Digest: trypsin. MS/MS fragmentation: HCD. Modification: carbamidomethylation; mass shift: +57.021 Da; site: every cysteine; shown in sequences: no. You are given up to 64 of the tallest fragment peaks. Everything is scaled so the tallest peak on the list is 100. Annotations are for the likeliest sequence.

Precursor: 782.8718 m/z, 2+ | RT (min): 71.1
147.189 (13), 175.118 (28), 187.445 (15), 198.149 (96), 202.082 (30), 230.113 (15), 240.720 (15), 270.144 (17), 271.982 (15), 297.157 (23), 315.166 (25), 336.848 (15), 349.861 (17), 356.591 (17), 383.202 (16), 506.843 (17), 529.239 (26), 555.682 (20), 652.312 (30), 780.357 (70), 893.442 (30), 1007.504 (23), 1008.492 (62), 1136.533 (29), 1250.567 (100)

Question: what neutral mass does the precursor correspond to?
1563.729 Da, the result of (m/z minus 1.00728) times 2.

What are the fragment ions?
y1: 175.12
b2: 202.08
b3-H2O: 297.16
b3: 315.17
y5: 652.31
y6: 780.36
y7: 893.44
y8: 1007.50
y9: 1136.53
y10: 1250.57

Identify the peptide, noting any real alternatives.
- NSLNENLQQDYAR - 0.99

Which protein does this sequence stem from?
Oligopeptide ABC transporter, permease protein (oppB, Q6MJQ9, Bdellovibrio bacteriovorus), residues 197 to 209.

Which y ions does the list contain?
y1, y5, y6, y7, y8, y9 and y10.

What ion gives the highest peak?
You are looking at y10 at m/z 1250.567, which corresponds to the last 10 residues (NENLQQDYAR), charge 1+.

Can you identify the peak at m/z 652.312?
The ion observed at m/z 652.312 is y5. It represents the last 5 residues (QDYAR), charge 1+.